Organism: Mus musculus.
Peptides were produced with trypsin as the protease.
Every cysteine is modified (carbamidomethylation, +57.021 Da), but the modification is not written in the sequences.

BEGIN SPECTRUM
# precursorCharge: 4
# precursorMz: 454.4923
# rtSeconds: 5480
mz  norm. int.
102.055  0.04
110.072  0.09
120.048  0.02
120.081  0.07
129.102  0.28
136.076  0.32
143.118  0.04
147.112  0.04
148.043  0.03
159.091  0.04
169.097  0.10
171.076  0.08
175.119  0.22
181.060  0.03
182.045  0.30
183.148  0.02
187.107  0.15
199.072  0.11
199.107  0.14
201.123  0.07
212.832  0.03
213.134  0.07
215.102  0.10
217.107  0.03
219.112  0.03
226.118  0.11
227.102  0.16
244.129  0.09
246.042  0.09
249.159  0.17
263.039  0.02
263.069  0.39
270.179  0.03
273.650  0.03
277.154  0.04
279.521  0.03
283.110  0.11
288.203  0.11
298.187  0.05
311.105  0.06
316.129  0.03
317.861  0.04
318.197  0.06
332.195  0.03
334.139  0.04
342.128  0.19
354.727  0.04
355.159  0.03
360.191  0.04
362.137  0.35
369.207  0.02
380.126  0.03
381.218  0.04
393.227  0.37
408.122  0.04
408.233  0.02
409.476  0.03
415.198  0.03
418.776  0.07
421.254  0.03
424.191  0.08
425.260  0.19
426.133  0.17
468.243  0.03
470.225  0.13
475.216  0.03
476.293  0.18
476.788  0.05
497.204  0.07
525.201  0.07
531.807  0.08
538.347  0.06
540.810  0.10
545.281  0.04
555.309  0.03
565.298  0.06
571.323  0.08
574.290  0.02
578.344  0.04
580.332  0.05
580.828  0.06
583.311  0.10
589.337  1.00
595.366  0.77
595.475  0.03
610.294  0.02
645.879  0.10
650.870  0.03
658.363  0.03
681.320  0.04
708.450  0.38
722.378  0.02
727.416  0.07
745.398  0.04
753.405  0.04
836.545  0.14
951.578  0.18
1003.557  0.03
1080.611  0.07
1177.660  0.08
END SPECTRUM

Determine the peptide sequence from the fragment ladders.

In neutral form, the 4+ precursor at m/z 454.4923 has a mass of 1813.940 Da.

y ions, from the C-terminus, starting at water plus a proton (19.018):
y1 175.119: +156.101 = R
y2 288.203: +113.084 = L/I
y3 425.260: +137.057 = H
y4 538.347: +113.087 = L/I
y5 595.366: +57.019 = G
y6 708.450: +113.084 = L/I
y7 836.545: +128.095 = K
y8 951.578: +115.033 = D
y9 1080.611: +129.033 = E
y10 1177.660: +97.049 = P
Subtracting the last y ion from MH+: 637.29 = a stretch that the mass alone does not identify

b ladder from the N-terminus, baseline proton = 1.007:
b2 215.102: +214.095 = a gap (could be D + V, in either order)
b3 362.137: +147.035 = M(+15.99)
b4 525.201: +163.064 = Y

From b 525.201, y 1177.660 and the neutral mass: 113.09 = L/I

From these steps alone: [gap 214.095]M(ox)YLPEDKLGLHLR. Mass does not tell L from I, so L stands for either.

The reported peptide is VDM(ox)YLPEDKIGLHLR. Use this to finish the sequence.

- VD: calculated 214.095, observed 214.095
The peptide's calculated mass is 1813.940 Da.

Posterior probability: 99%
Explained peaks:
m/z 102.055: immonium E
m/z 110.072: immonium H
m/z 136.076: immonium Y
m/z 175.119: y1
m/z 187.107: a2
m/z 199.107: int PE-28
m/z 213.134: y3^2
m/z 215.102: b2
m/z 227.102: int PE
m/z 244.129: int DK
m/z 249.159: int YL-28
m/z 263.069: int DM(ox)
m/z 277.154: int YL
m/z 279.521: y7^3
m/z 283.110: int M(ox)Y-28
m/z 288.203: y2
m/z 298.187: y5^2
m/z 311.105: int M(ox)Y
m/z 317.861: y8^3
m/z 334.139: a3
m/z 342.128: int PED
m/z 354.727: y6^2
m/z 362.137: b3
m/z 393.227: y10^3
m/z 408.233: y3-17
m/z 418.776: y7^2
m/z 421.254: int IGLH
m/z 424.191: int M(ox)YL
m/z 425.260: y3
m/z 426.133: int DM(ox)Y
m/z 470.225: int PEDK
m/z 476.293: y8^2
m/z 497.204: a4
m/z 525.201: b4
m/z 531.807: y9-18^2
m/z 538.347: y4
m/z 540.810: y9^2
m/z 574.290: b5-64
m/z 578.344: y5-17
m/z 580.332: y10-18^2
m/z 580.828: y10-17^2
m/z 583.311: int PEDKI
m/z 589.337: y10^2
m/z 595.366: y5
m/z 645.879: y11^2
m/z 708.450: y6
m/z 727.416: y12^2
m/z 836.545: y7
m/z 951.578: y8
m/z 1080.611: y9
m/z 1177.660: y10